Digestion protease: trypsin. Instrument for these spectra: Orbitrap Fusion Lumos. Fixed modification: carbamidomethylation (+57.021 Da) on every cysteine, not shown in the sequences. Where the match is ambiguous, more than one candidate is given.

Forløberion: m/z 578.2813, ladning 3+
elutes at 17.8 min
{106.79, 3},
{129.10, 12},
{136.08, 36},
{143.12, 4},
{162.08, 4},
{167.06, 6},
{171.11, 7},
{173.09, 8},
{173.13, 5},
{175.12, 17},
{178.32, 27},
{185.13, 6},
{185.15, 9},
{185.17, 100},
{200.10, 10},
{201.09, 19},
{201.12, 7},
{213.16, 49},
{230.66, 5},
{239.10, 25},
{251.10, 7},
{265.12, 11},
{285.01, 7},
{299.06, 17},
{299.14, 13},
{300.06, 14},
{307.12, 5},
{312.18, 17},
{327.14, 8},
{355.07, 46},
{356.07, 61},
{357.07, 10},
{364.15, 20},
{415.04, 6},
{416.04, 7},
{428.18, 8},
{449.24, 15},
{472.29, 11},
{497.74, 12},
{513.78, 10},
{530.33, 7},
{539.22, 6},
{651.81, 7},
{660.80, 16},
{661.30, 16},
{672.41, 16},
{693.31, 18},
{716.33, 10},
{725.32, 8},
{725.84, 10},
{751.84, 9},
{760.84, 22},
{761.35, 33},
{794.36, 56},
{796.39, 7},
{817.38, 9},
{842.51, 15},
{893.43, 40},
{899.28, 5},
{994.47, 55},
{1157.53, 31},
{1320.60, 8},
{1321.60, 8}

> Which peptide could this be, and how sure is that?
VLAQ(deam)YYTVTDEHHR (prob. 99%)

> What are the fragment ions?
175.12 = y1, 312.18 = y2, 449.24 = y3, 693.31 = y5, 794.36 = y6, 893.43 = y7, 994.47 = y8, 497.74 = y8²⁺, 1157.53 = y9, 1320.60 = y10, 660.80 = y10²⁺, 725.32 = y11²⁺, 760.84 = y12²⁺, 817.38 = y13²⁺, 213.16 = b2, 716.33 = y11-H2O²⁺, 751.84 = y12-H2O²⁺, 185.17 = a2, 173.09 = int. AQ(deam)-CO, 173.13 = int. TV-CO, 185.13 = int. LA, 201.09 = int. AQ(deam), 201.12 = int. TV, 265.12 = int. YT, 299.14 = int. YY-CO, 327.14 = int. YY, 364.15 = int. AQ(deam)Y, 428.18 = int. YYT, 136.08 = immonium Y, 661.30 = y10²⁺ iso1, 761.35 = y12²⁺ iso1, 1321.60 = y10 iso1

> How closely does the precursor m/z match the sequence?
The theoretical m/z is 578.2812, which gives an error of +0.2 ppm.

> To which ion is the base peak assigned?
That peak, m/z 185.17, is a2: the first 2 residues (VL), charge 1+, minus CO.

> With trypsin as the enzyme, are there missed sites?
Missed sites: 0.